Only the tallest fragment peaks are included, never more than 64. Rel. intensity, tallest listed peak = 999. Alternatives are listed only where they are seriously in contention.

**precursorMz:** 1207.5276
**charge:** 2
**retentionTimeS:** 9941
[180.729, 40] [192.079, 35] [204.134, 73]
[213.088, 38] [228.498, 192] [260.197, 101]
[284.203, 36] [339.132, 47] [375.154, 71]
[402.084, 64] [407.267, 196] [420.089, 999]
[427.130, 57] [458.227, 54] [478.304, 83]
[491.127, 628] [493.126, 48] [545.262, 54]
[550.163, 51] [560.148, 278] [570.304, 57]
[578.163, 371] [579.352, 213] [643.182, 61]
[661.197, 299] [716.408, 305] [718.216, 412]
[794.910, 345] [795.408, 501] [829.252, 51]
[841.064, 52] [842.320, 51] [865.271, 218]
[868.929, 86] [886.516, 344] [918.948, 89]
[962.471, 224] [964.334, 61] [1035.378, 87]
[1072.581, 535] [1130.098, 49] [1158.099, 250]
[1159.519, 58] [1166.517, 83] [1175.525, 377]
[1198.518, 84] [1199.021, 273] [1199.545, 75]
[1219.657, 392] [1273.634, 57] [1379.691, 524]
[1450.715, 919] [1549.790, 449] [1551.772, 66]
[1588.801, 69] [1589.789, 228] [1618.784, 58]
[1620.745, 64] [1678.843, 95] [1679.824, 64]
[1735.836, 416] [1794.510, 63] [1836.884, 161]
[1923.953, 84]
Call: C[Pyro-carbamidomethyl]EM[Oxidation]ASTGEVAC[Carbamidomethyl]FGEGIHTAFLK [75%]; or anything else [25%]
Precursor neutral mass: 2413.041 Da
Fragment assignments: 260.197: y2; 407.267: y3; 478.304: y4; 579.352: y5; 716.408: y6; 886.516: y8; 1072.581: y10; 1219.657: y11; 1379.691: y12; 1450.715: y13; 1549.790: y14; 1678.843: y15; 1735.836: y16; 1836.884: y17; 918.948: y17^2+; 1923.953: y18; 962.471: y18^2+; 420.089: b3; 491.127: b4; 578.163: b5; 865.271: b8; 964.334: b9; 1035.378: b10; 402.084: b3-H2O; 427.130: b4-CH4SO; 560.148: b5-H2O; 661.197: b6-H2O; 718.216: b7-H2O; 550.163: a5; 1175.525: p-CH4SO^2+; 1198.518: p-H2O^2+; 1199.021: p-NH3^2+; 375.154: int(STGE)

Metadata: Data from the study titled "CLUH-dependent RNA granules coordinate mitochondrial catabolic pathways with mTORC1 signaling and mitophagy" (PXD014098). organism=Mus musculus. Sample details: material: primary hepatocytes; genotype: liver-specific Cluh knockout. The protease used was trypsin. Spectra were recorded on Q Exactive using HCD fragmentation.